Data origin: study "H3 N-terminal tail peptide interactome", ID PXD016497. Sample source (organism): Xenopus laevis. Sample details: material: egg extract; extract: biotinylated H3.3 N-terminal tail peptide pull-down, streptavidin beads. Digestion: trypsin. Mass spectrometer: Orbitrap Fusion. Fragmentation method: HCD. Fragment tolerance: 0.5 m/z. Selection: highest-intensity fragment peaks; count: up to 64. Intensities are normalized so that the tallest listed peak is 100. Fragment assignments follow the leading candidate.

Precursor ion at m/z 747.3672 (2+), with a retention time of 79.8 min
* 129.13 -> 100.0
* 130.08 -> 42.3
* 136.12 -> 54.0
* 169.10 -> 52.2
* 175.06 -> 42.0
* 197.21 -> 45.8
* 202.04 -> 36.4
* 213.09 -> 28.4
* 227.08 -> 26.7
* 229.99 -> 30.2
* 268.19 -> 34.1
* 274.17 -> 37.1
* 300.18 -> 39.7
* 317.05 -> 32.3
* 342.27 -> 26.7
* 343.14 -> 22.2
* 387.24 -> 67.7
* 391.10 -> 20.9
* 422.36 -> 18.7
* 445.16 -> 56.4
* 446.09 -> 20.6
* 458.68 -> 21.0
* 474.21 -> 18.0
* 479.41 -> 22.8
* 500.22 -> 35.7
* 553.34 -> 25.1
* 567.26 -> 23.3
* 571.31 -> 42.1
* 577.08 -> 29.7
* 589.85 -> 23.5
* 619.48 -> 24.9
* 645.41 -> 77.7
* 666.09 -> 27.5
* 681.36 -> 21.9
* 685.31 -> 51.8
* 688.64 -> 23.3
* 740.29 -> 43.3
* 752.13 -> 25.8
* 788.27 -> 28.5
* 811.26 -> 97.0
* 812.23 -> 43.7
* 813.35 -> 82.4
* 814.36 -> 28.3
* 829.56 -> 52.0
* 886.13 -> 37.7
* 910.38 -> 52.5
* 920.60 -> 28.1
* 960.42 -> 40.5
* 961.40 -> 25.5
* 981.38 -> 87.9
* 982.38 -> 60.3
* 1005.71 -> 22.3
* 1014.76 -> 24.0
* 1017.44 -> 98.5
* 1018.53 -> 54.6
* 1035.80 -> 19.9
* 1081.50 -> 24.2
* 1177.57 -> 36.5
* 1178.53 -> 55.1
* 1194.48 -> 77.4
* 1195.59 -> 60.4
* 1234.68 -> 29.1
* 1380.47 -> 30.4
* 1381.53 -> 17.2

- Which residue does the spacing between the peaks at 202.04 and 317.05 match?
  Subtraction gives 115.01, which matches the residue mass of aspartate (D) (115.03).

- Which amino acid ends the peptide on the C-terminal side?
  That is lysine (K).

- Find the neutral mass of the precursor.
  Neutral mass: 1492.720 Da; formula: (m/z − 1.00728) × 2.

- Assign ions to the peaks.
  391.10 (y3+ +MLK), 577.08 (y5+ +AD), 740.29 (y6+ +Y), 811.26 (y7+ +A), 910.38 (y8+ +V), 981.38 (y9+ +A), 1177.57 (y11+ +PV), 202.04 (b2+ +SN), 317.05 (b3+ +D), 1234.68 (b12+), 129.13 (y1-H2O+), 567.26 (b6-NH3+), 666.09 (b7-NH3+), 136.12 (Imm-Y), 812.23 (y7+ iso1), 982.38 (y9+ iso1)

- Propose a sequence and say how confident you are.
  SNDPVAVAYADMLK - almost certain, 99%